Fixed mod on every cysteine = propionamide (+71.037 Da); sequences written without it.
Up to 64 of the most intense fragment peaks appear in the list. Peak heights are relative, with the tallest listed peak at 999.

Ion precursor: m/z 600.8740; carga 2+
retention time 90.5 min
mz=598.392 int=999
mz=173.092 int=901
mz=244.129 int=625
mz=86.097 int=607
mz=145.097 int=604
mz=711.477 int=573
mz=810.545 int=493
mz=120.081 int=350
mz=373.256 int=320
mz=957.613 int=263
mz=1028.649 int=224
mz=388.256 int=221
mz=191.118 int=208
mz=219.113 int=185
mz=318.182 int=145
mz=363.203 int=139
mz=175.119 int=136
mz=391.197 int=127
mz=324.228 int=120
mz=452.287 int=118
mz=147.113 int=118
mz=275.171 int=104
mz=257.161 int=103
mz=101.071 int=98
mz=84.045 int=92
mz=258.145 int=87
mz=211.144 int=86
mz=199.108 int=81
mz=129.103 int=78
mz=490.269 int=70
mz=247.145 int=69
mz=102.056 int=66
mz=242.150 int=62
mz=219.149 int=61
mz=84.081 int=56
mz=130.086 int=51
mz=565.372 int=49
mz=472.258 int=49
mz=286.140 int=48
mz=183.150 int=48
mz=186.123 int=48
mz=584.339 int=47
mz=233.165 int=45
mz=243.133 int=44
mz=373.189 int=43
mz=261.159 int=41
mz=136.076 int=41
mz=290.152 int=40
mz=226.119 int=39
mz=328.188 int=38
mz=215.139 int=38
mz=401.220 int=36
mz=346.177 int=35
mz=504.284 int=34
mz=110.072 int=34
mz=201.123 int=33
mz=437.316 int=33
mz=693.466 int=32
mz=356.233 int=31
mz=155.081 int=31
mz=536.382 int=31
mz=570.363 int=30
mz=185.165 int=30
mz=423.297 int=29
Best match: TAAFVLPILQK [0.99]
Error: +4.7 ppm
Matched intensity: 86%
From protein: Probable ATP-dependent RNA helicase DDX49 (DDX49, Q9Y6V7)
Protein positions: 53-63
Species: Homo sapiens
Measured neutral mass: 1199.733 Da
Fragment annotation: 84.045 (Q-NH3 immonium) | 84.081 (K-NH3 immonium) | 86.097 (L/I immonium) | 101.071 (Q immonium) | 120.081 (F immonium) | 129.103 (y1-H2O) | 130.086 (y1-NH3) | 145.097 (a2) | 147.113 (y1) | 155.081 (b2-H2O) | 173.092 (b2) | 183.150 (internal LP-CO) | 191.118 (internal AF-CO) | 211.144 (internal LP) | 219.113 (internal AF) | 219.149 (internal FV-CO) | 226.119 (b3-H2O) | 242.150 (internal LQ) | 244.129 (b3) | 247.145 (internal FV) | 257.161 (y2-H2O) | 258.145 (y2-NH3) | 275.171 (y2) | 290.152 (internal AAF) | 318.182 (internal AFV) | 324.228 (internal LPI) | 363.203 (a4) | 373.189 (b4-H2O) | 388.256 (y3) | 391.197 (b4) | 423.297 (internal VLPI) | 452.287 (internal PILQ) | 472.258 (b5-H2O) | 490.269 (b5) | 598.392 (y5) | 711.477 (y6) | 810.545 (y7) | 957.613 (y8) | 1028.649 (y9)

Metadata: Organism: Homo sapiens. Sample conditions: material: anti-Flag immunoprecipitate from whole-cell lysate; extract: Flag affinity pull-down, SDS-PAGE gel bands. Cleavage enzyme: trypsin. Measured on Q Exactive HF (HCD).